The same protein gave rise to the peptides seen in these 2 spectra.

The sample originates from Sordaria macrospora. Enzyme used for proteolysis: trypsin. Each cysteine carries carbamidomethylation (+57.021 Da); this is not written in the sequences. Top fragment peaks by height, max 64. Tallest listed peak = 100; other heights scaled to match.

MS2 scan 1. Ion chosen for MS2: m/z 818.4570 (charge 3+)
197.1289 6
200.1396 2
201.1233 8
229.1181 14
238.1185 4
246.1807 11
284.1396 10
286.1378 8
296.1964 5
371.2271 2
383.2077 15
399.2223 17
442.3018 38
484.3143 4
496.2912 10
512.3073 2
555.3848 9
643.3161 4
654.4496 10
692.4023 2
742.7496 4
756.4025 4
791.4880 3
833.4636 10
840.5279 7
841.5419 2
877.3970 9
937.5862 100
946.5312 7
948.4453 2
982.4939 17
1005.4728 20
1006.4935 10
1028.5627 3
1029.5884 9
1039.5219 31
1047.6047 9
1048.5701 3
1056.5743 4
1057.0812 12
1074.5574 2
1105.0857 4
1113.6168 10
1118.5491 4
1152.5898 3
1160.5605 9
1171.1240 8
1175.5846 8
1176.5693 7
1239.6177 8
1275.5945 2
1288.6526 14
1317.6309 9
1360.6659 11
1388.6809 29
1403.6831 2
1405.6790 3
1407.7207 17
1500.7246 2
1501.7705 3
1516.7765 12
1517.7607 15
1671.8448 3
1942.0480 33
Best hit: IDLGIGAYRDENAKPWVLPVVK (prob. 0.99)
Ions assigned: 197.1289 (internal-PV); 200.1396 (internal-AK); 201.1233 (a2); 229.1181 (b2); 246.1807 (y2); 284.1396 (internal-PW); 286.1378 (internal-DLG); 296.1964 (internal-PVV); 371.2271 (a4); 383.2077 (internal-PWV); 399.2223 (b4); 442.3018 (y4); 484.3143 (a5); 496.2912 (internal-PWVL); 512.3073 (b5); 555.3848 (y5); 654.4496 (y6); 840.5279 (y7); 937.5862 (y8); 1056.5743 (y19 2+); 1074.5574 (b10); 1317.6309 (b12); 1388.6809 (b13); 1516.7765 (b14); 1942.0480 (y17)
Further peaks fit a co-eluting peptide: LIIHGGAGNITPASLGPELYAAYR (3+), giving 643.3161 (y5); 756.4025 (y6); 833.4636 (b9); 982.4939 (y8); 1039.5219 (y9); 1407.7207 (y13)

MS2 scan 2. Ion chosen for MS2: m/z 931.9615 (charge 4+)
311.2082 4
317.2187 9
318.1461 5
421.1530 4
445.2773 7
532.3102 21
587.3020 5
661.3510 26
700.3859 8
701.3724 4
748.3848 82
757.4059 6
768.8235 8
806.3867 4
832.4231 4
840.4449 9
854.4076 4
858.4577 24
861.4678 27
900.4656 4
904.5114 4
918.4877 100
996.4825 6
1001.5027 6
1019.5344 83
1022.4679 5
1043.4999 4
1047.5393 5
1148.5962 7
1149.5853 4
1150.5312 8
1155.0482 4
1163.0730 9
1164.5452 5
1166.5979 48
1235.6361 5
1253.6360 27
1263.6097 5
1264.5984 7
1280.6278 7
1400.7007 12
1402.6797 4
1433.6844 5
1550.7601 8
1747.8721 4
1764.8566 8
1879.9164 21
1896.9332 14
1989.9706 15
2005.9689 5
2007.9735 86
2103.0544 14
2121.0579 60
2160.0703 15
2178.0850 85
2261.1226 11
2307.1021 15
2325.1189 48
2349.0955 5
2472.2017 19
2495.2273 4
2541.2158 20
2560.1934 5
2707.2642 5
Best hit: SKLEELGTPGTWNHITDQIGM(+15.99)FSFTGLSESQVAK (prob. 0.99)
Ions assigned: 311.2082 (b3-H2O); 317.2187 (y3); 318.1461 (internal-IGM(+15.99)); 445.2773 (y4); 532.3102 (y5); 587.3020 (b5); 661.3510 (y6); 700.3859 (b6); 748.3848 (y7); 757.4059 (b7); 832.4231 (b15 2+); 840.4449 (b8-H2O); 858.4577 (b8); 861.4678 (y8); 918.4877 (y9); 1019.5344 (y10); 1148.5962 (y11-H2O); 1149.5853 (y11-NH3); 1163.0730 (b21 2+); 1166.5979 (y11); 1235.6361 (y12-H2O); 1253.6360 (y12); 1400.7007 (y13); 1550.7601 (b14); 1747.8721 (b16-NH3); 1879.9164 (b17); 1896.9332 (y18-CH4SO); 1989.9706 (b18-H2O); 2007.9735 (b18); 2103.0544 (b19-H2O); 2121.0579 (b19); 2160.0703 (b20-H2O); 2178.0850 (b20); 2261.1226 (b21-CH4SO); 2307.1021 (b21-H2O); 2325.1189 (b21); 2472.2017 (b22); 2495.2273 (b23-CH4SO); 2541.2158 (b23-H2O)

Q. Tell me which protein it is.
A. Aspartate aminotransferase (SMACR_01203, A0A8S8ZXZ0).

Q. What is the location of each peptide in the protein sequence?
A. IDLGIGAYRDENAKPWVLPVVK (97-118), SKLEELGTPGTWNHITDQIGMFSFTGLSESQVAK (408-441).

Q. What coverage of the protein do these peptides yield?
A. 12% coverage, from 56 of 483 residues.